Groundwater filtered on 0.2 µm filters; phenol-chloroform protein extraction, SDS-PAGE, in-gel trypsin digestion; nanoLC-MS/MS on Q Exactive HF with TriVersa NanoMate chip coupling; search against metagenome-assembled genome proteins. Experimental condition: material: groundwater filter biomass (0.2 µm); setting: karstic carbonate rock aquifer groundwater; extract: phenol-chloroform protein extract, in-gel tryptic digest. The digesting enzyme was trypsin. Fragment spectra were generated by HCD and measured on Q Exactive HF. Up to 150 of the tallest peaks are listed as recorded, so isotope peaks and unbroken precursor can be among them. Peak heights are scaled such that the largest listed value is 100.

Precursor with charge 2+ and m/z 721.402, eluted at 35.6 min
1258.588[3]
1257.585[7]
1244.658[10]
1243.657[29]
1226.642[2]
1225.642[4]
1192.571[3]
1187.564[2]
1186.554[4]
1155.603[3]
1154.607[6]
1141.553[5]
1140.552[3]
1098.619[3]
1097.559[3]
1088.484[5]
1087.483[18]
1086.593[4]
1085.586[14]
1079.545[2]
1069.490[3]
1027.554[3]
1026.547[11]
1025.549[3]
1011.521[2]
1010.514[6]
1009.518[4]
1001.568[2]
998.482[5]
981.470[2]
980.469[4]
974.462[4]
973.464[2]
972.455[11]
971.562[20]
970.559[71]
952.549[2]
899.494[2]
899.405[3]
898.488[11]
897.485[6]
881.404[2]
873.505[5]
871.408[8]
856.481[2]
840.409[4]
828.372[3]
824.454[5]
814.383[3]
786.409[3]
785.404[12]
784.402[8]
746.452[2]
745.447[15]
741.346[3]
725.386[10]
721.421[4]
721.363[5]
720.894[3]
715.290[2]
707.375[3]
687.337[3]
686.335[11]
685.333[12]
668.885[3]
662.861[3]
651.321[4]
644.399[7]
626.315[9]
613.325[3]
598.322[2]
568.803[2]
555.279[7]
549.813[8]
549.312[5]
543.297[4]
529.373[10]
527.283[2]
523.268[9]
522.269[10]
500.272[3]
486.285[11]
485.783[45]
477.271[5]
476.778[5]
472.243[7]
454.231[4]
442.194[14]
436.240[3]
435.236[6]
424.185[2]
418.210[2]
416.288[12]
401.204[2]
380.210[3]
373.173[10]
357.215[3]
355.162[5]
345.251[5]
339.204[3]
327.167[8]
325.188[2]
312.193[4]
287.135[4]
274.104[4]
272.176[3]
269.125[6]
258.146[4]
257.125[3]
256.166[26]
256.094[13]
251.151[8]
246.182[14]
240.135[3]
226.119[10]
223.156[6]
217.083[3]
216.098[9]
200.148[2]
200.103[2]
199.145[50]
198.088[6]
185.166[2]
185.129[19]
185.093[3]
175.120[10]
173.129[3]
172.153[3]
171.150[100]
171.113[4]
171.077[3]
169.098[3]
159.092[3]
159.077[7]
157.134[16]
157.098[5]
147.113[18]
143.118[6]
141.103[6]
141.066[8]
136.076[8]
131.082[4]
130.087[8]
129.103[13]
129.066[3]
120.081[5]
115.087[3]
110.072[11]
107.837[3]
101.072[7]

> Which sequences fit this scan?
VVGTDPQTDIAVVK
Confidence in the match: 99%

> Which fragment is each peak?
171.150  a_2
970.559  y_9
199.145  b_2
485.783  y_9^2
1243.657  y_12
256.166  b_3
971.562  y_9 M+1
185.129  int IA
147.113  y_1
157.134  int IA-28
745.447  y_7
246.182  y_2
442.194  int TDPQ
1085.586  y_10
129.103  y_1-18
256.094  int GTD-18
416.288  y_4
486.285  y_9^2 M+1
373.173  int VGTD
1244.658  y_12 M+1
529.373  y_5
226.119  int PQ
626.315  int PQTDIA
141.066  int GT-18
130.087  y_1-17
327.167  int PQT
101.072  Imm-Q
472.243  b_5
555.279  int PQTDI
644.399  y_6
159.077  int GT
143.118  int AV-28
477.271  y_9-17^2
157.098  int VG
873.505  y_8
345.251  y_3
476.778  y_9-18^2
274.104  int GTD
1225.642  y_12-18
454.231  b_5-18
258.146  int VGT
131.082  int GT-28
171.113  int AV
1086.593  y_10 M+1
543.297  y_10^2
339.204  b_4-18
613.325  y_12-18^2
172.153  a_2 M+1
357.215  b_4
662.861  y_13-18^2
1097.559  b_11
240.135  int VGT-18
217.083  int TD
200.148  b_2 M+1
401.204  int TDIA
1226.642  y_12-18 M+1
746.452  y_7 M+1
1079.545  b_11-18
952.549  y_9-18
856.481  y_8-17

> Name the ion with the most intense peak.
Peak at m/z 171.150, assigned a_2: the first 2 residues (VV), charge 1+, minus CO.

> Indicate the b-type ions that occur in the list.
b2, b3, b4, b5 and b11.